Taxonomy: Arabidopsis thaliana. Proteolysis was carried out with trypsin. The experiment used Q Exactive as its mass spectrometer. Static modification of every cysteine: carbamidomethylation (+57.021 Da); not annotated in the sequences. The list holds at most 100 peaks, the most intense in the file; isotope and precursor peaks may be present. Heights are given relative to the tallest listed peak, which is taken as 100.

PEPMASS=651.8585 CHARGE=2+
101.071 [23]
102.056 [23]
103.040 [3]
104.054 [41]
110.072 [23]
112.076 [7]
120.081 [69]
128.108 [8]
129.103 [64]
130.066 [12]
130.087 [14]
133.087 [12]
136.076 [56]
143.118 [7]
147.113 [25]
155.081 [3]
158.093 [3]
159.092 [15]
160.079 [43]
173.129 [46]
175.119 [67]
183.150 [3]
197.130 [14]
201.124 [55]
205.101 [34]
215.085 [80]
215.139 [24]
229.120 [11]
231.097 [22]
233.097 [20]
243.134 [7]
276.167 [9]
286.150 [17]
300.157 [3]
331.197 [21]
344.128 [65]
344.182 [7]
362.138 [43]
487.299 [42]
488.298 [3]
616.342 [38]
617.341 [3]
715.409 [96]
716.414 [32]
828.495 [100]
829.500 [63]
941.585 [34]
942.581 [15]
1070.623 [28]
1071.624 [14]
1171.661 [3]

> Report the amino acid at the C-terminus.
Arginine, written R.

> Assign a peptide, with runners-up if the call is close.
1. MTEIIVEALQR: 0.99

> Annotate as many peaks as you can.
101.071 (imm Q), 102.056 (imm E), 104.054 (imm M), 158.093 (y1-NH3), 175.119 (y1), 201.124 (internal-VE-CO), 205.101 (a2), 215.085 (b2-H2O), 215.139 (internal-EI-CO), 229.120 (internal-VE), 231.097 (internal-TE), 233.097 (b2), 243.134 (internal-EI), 286.150 (y2-NH3), 300.157 (y5-NH3++), 344.128 (b3-H2O), 344.182 (internal-TEI), 362.138 (b3), 487.299 (y4), 616.342 (y5), 617.341 (y5 isotope), 715.409 (y6), 716.414 (y6 isotope), 828.495 (y7), 829.500 (y7 isotope), 941.585 (y8), 942.581 (y8 isotope), 1070.623 (y9), 1071.624 (y9 isotope), 1171.661 (y10)

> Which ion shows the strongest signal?
m/z 828.495 = y7; the last 7 residues (IVEALQR), charge 1+.

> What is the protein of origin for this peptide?
Sterol 3-beta-glucosyltransferase UGT80A2 (UGT80A2, Q9M8Z7), residues 463 to 473 (shared; other genes: 4).